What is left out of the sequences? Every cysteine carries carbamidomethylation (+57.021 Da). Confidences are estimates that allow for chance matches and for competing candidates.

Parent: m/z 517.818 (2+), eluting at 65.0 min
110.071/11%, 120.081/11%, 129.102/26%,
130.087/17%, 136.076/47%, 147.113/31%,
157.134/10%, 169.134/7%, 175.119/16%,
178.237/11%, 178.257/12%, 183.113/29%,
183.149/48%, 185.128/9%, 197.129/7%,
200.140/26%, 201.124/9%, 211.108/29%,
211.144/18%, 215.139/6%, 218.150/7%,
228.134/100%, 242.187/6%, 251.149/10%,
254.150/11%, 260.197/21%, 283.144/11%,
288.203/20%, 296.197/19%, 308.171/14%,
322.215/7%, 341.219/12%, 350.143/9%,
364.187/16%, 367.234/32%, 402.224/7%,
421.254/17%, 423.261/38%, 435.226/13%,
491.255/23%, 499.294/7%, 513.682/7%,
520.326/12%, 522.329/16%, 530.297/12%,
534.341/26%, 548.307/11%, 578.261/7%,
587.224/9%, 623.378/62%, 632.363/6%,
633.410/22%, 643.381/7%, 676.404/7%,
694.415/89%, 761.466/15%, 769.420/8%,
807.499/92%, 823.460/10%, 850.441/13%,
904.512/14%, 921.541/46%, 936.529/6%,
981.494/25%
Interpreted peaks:
228.134: b2
807.499: y7
694.415: y6
623.378: y5
136.076: Imm-Y
921.541: y8
423.261: y3
147.113: y1
183.113: int. TV-H2O
211.108: b2-NH3
129.102: y1-H2O
200.140: a2
260.197: y2
130.087: y1-NH3
364.187: int. TVY
522.329: y4
904.512: y8-NH3
435.226: int. ATVY
341.219: b3
157.134: int. LA-CO
201.124: int. TV
185.128: int. LA
676.404: y6-H2O
242.187: y2-H2O
Matches:
1. LNLATVYIK (0.99)
Source protein: Copper amine oxidase-like protein (Moth_2343, Q2RG10)
Organism: Moorella thermoacetica
Measured neutral mass: 1033.621 Da
Specificity: one end was not made by the enzyme

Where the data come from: Source organism: Moorella thermoacetica ATCC 39073. Conditions of this sample: strain: ATCC 39073. Peptides were generated by digestion with trypsin. The measurements used Orbitrap Fusion Lumos as the mass spectrometer and HCD for fragmentation.